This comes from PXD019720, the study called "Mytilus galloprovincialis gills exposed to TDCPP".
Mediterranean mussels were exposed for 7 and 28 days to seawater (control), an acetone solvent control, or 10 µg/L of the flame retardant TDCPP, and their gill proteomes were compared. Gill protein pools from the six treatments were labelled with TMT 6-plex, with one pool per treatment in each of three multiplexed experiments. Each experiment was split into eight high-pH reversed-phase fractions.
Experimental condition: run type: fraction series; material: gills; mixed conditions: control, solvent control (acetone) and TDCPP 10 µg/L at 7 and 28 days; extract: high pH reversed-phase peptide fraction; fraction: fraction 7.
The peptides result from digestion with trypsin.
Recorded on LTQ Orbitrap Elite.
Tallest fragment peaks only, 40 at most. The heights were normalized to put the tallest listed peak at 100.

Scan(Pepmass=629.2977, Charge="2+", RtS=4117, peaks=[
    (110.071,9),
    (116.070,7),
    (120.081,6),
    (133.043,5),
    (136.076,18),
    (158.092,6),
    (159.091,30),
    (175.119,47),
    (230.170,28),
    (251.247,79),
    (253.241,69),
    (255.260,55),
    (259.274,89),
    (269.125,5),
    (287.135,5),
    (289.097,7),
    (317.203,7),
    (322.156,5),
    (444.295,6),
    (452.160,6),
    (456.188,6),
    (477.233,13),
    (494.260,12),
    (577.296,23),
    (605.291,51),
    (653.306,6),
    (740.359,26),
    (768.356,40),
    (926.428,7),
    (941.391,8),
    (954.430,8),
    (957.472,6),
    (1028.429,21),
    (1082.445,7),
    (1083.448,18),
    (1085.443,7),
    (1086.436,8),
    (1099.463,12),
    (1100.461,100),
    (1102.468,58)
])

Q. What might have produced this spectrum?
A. [TMT6plex]-SC[Carbamidomethyl]QYWER
How sure: 99%
Also possible: none

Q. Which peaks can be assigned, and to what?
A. y1 175.12; y4 653.31; y6 941.39; b1 317.20; b2 477.23; b3 605.29; b4 768.36; b5 954.43; y1-NH3 158.09; y2-NH3 287.14; a3 577.30; a4 740.36; C[Carbamidomethyl]QY internal 452.16; immonium C(cam) 133.04; immonium Y 136.08; immonium W 159.09; cleaved tag 230.17

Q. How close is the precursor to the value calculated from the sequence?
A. The calculated m/z equals 629.2978; accordingly, the error equals -0.2 ppm.

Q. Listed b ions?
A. b1, b2, b3, b4 and b5.

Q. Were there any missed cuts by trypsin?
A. There are none.